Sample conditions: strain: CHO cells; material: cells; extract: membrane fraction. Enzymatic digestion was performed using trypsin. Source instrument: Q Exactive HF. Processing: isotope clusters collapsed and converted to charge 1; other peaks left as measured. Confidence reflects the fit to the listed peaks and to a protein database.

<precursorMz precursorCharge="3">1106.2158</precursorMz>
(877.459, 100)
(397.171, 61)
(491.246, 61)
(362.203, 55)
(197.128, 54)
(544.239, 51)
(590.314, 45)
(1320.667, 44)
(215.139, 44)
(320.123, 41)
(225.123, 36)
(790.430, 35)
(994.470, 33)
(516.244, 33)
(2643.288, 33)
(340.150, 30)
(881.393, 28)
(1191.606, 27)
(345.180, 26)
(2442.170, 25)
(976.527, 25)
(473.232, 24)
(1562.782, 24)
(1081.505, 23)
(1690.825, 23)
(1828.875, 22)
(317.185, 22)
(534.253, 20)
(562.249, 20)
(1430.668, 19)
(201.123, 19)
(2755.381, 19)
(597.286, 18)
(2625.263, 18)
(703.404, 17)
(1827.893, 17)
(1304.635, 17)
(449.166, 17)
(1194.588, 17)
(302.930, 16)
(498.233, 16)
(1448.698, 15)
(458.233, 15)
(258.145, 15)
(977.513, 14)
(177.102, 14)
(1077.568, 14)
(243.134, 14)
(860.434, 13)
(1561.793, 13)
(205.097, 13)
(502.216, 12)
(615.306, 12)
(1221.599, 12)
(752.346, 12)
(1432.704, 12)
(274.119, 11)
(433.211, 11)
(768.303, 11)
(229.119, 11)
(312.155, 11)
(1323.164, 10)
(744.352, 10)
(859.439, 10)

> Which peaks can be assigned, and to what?
177.102	GF-CO internal
201.123	LS internal
205.097	GF internal
215.139	a2
225.123	b2-H2O
229.119	ID internal
243.134	b2
258.145	y2-NH3
274.119	LC(+57.02) internal
320.123	DGF internal
340.150	b3-H2O
345.180	y3-NH3
362.203	y3
397.171	b4-H2O
473.232	y4-H2O
491.246	y4
534.253	a5
544.239	b5-H2O
562.249	b5
590.314	y5
703.404	y6
744.352	b7-H2O
790.430	y7
859.439	y8-H2O
860.434	y8-NH3
877.459	y8
976.527	y9
1077.568	y10
1191.606	y11
1221.599	y21^2
1320.667	y12
1448.698	y13
1561.793	y14
1690.825	y15
1827.893	y16
2442.170	y21
2625.263	y23-NH3
2755.381	y24

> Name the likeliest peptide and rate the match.
EIDGFLSILC(+57.02)NNLHELQENTVSSLVESQK [0.99]